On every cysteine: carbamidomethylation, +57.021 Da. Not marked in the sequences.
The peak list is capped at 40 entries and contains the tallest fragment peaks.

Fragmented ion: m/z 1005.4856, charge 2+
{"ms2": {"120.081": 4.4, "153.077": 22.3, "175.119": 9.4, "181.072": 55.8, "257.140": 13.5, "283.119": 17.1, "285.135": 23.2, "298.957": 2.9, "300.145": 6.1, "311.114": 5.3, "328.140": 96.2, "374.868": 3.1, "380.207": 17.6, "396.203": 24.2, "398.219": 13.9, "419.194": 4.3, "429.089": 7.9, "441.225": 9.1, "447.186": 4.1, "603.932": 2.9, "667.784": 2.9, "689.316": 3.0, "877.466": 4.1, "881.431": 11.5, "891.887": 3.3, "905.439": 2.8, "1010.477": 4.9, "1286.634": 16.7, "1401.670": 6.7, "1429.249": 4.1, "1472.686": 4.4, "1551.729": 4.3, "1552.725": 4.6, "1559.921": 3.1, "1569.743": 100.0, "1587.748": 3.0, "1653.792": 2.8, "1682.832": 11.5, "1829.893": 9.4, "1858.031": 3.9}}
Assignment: (+43.01)-HFIPADYLESTEEFIR
P(correct): 99%
Other possibilities: none
PTMs: carbamylation on the N-terminus; Chemical formula: C92H132N22O29; Monoisotopic mass: 2008.9531 Da; Protein match: Sorbin and SH3 domain-containing protein 1 (SORBS1, Q9BX66); Organism: Homo sapiens; Order taken from the database: A5-D6, Y7-L8, S10-I15
Fragment annotation:
* 175.119 = y1
* 881.431 = y7
* 1010.477 = y8
* 1286.634 = y10
* 1472.686 = y12
* 1569.743 = y13
* 1682.832 = y14
* 1829.893 = y15
* 181.072 = b1
* 328.140 = b2
* 441.225 = b3
* 1551.729 = y13-H2O
* 1552.725 = y13-NH3
* 153.077 = a1
* 300.145 = a2
* 447.186 = internal PADY
* 689.316 = internal PADYLE
* 120.081 = F immonium

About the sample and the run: The biological material was derived from Homo sapiens. Digestion enzyme: trypsin. Peptide fragmentation: HCD.